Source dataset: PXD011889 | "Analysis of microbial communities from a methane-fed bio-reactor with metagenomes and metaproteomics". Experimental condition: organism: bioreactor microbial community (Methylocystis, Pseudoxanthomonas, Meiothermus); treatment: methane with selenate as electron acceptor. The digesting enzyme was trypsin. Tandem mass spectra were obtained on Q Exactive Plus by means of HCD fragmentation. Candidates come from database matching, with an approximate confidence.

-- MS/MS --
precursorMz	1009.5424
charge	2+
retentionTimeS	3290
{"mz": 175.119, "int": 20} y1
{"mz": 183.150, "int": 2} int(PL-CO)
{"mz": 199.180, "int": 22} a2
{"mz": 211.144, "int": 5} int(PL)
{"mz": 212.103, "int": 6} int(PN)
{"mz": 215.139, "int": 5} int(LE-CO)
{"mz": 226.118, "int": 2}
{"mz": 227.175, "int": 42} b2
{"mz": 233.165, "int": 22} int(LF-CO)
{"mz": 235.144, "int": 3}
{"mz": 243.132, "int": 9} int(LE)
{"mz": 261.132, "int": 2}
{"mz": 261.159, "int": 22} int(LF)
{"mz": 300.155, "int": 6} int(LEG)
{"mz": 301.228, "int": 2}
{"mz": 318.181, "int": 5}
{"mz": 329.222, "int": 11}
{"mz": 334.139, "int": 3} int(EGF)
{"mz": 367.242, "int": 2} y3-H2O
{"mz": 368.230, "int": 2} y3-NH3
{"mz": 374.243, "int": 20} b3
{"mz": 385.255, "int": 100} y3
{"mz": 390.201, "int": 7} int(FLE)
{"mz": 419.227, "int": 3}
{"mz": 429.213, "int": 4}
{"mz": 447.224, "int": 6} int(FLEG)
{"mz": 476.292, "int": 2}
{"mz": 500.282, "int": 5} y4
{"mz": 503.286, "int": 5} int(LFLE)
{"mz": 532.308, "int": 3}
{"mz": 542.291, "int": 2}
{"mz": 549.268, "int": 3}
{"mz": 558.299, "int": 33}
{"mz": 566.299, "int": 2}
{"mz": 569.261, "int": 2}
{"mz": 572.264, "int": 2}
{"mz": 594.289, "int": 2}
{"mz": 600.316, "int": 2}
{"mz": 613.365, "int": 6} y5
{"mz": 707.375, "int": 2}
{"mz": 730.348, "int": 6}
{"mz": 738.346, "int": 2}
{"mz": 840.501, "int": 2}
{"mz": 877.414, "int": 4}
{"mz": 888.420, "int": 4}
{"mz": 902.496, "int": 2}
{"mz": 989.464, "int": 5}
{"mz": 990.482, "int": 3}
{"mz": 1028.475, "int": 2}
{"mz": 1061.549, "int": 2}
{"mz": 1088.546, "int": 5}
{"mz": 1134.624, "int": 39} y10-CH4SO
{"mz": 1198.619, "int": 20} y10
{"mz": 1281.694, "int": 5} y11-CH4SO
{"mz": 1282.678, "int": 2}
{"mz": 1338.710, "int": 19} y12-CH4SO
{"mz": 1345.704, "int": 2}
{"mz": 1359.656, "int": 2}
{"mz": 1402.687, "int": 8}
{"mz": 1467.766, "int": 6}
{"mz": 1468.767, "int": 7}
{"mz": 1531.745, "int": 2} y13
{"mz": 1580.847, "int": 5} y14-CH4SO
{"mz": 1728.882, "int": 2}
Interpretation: ILFLEGFPNM[Oxidation]QVLDPLR (high, 99%)
Modifications: oxidation on M10
Chemical formula: C94H148N22O25S
Theoretical neutral mass: 2017.0707 Da
Matched intensity: 73%
Bond coverage: 8 of 16
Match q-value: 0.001